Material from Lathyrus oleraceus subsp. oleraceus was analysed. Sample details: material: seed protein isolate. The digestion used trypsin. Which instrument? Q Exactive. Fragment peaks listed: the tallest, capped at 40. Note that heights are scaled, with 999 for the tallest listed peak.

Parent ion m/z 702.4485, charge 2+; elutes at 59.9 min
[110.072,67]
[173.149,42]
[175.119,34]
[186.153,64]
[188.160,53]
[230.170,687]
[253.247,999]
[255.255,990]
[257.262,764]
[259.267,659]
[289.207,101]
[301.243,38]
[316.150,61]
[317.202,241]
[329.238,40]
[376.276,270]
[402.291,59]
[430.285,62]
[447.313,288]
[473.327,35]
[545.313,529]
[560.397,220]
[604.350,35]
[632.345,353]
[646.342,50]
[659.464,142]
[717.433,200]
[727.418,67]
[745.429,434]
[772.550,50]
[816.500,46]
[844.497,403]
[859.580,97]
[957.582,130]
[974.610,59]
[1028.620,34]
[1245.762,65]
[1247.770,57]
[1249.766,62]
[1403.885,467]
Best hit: [+229.1629]-SIDSIVIAK[+229.1629]
Chance of being right: 0.50
Other candidates: [+229.1629]-SIDSLVIAK[+229.1629] - 0.50
Interpreted peaks under the best match: intact tag 230.170; b3 545.313; prec 1403.885; b5 745.429; b6 844.497; b4 632.345; y2 447.313; y1 376.276; b1 317.202; y3 560.397; a5 717.433; y4 659.464; b7 957.582; a1 289.207; y6 859.580; b5-H2O 727.418; b2 430.285; internal IDS 316.150; a2 402.291; y7 974.610; y5 772.550; a6 816.500; a4 604.350; b8 1028.620